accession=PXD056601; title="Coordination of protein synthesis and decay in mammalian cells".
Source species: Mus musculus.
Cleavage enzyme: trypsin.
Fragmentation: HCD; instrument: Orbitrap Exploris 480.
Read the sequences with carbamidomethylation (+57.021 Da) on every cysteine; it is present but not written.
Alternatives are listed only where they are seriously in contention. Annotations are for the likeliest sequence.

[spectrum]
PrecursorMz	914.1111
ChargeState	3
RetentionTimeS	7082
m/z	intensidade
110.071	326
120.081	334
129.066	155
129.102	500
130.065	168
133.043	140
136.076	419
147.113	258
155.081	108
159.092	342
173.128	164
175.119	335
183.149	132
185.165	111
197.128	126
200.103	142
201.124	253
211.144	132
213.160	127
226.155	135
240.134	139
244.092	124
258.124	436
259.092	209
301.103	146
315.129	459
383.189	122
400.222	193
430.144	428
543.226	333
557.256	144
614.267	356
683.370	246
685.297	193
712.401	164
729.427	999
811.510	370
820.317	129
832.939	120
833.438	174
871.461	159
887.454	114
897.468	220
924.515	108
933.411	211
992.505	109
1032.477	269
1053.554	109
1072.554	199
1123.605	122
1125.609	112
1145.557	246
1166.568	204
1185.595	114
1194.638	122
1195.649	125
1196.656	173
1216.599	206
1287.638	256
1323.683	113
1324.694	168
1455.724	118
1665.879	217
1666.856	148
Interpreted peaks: y1 (147.11); y8 (924.52); y9 (1053.55); y11 (1195.65); y12 (1324.69); y13 (1455.72); y15 (1665.88); y15^2 (833.44); b2 (129.07); b3 (200.10); b4 (315.13); b6 (557.26); y1-H2O (129.10); imm H (110.07); imm C(cam) (133.04); y11+i (1196.66)
Proposed sequence: AGADIELGCSTPLMEAAQ[+0.9840]EGHLELVK
Confidence: low, 55%
Competing matches: AGADIELGCSTPLMEAAQEGHLELVK selected as M+1 [very low, 25%]
The 1 Da shift has two readings: isotope or deamidation.
From protein: Ankyrin repeat domain-containing protein 17 (Ankrd17, Q99NH0)